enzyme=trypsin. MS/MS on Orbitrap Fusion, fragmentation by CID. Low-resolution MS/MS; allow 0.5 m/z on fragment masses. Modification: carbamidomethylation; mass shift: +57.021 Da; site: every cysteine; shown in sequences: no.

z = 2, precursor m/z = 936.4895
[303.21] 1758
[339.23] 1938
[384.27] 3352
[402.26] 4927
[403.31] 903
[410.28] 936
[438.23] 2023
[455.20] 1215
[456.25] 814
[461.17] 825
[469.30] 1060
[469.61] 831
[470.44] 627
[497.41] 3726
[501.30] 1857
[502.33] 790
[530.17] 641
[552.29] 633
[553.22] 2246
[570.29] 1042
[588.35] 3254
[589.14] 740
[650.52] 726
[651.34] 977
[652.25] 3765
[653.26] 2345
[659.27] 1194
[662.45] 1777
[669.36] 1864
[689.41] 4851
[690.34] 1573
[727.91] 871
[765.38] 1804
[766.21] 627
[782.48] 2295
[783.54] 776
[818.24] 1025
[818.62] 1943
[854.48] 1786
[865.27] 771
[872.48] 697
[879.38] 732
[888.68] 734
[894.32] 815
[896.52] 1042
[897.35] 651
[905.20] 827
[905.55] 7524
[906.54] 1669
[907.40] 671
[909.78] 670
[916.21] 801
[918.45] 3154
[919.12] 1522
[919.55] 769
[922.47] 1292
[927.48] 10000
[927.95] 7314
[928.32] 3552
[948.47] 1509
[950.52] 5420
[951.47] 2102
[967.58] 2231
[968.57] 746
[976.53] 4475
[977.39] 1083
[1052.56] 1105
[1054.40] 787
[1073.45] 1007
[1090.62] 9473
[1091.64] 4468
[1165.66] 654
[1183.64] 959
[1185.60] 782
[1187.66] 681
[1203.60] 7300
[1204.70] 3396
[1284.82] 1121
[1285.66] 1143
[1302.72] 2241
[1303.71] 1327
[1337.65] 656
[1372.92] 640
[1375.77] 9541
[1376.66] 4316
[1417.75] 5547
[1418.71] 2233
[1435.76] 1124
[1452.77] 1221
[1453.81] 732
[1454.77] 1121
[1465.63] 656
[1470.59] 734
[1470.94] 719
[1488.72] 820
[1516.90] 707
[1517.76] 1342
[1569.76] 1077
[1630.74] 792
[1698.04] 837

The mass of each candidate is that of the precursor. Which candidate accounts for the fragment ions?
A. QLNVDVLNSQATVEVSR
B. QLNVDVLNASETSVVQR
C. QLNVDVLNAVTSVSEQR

B
b and y ions matched to peaks: 17 for A, 28 for B and 19 for C.

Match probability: 99%
Fragment ions: 303.21 y2, 339.23 b3-NH3, 384.27 y3-H2O, 402.26 y3, 403.31 y3 isotope, 438.23 b4-NH3, 455.20 b4, 501.30 y4, 502.33 y4 isotope, 552.29 b5-H2O, 553.22 b5-NH3, 570.29 b5, 588.35 y5, 651.34 b6-H2O, 652.25 y12++ or b6-NH3, 669.36 b6, 689.41 y6, 690.34 y6 isotope, 765.38 b7-NH3, 766.21 b7-NH3 isotope, 782.48 b7, 783.54 b7 isotope, 872.48 y16++, 879.38 b8-NH3, 896.52 b8, 897.35 b8 isotope, 905.55 y8, 906.54 y8 isotope, 927.48 prec-H2O++, 950.52 b9-NH3, 951.47 b9-NH3 isotope, 967.58 b9, 968.57 b9 isotope, 976.53 y9, 977.39 y9 isotope, 1090.62 y10, 1091.64 y10 isotope, 1165.66 b11-H2O, 1183.64 b11, 1185.60 y11-H2O, 1203.60 y11, 1204.70 y11 isotope, 1285.66 y12-NH3, 1302.72 y12, 1303.71 y12 isotope, 1417.75 y13, 1418.71 y13 isotope, 1452.77 b14-H2O, 1470.94 b14, 1516.90 y14, 1569.76 b15, 1630.74 y15, 1698.04 b16